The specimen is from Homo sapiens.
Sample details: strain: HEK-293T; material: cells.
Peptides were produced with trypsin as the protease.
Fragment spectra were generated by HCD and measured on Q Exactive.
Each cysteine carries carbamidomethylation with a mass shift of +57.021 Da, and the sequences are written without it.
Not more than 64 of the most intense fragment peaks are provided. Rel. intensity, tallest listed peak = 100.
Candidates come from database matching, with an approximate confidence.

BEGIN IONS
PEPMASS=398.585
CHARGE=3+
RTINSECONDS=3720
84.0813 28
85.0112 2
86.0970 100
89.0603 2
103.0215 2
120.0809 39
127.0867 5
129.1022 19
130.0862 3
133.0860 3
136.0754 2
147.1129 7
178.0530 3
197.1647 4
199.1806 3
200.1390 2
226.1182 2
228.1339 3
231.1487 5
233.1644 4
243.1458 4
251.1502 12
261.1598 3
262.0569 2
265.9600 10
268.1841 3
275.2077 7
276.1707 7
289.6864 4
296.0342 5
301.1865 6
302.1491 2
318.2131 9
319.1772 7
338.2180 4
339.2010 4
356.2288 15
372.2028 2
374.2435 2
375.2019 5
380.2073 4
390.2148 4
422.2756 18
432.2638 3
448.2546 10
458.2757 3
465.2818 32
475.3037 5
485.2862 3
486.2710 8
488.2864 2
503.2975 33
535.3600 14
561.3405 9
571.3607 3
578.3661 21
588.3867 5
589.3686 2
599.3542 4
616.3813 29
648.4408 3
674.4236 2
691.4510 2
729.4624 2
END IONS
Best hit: KNIFLLFK(+43.01)K (prob. 0.90)
Elemental formula: C59H96N14O12 | Calculated mass: 1192.7332 Da | Explained intensity: 77% | Backbone bonds with an ion: 7 of 8 | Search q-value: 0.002 | Protein: Double-stranded RNA-specific adenosine deaminase (ADAR, P55265) | Position in protein: 1159-1167 | Stretches of unproven order: K1-N2
Peaks accounted for: 84.0813 immonium K-NH3; 86.0970 immonium L/I; 120.0809 immonium F; 129.1022 y(1)-H2O; 130.0862 y(1)-NH3; 147.1129 y(1); 200.1390 int NI-CO; 226.1182 b(2)-NH3; 228.1339 int NI; 233.1644 int IF-CO; 243.1458 b(2); 261.1598 int IF; 289.6864 y(4)^2; 301.1865 y(2)-NH3; 318.2131 y(2); 319.1772 int FK(+43.01); 338.2180 b(3)-H2O; 339.2010 b(3)-NH3; 356.2288 b(3); 374.2435 int IFL; 375.2019 int NIF; 432.2638 int LFK(+43.01); 448.2546 y(3)-NH3; 465.2818 y(3); 475.3037 a(4); 485.2862 b(4)-H2O; 486.2710 b(4)-NH3; 488.2864 int NIFL; 503.2975 b(4); 561.3405 y(4)-NH3; 578.3661 y(4); 588.3867 a(5); 599.3542 b(5)-NH3; 616.3813 b(5); 674.4236 y(5)-NH3; 691.4510 y(5); 729.4624 b(6)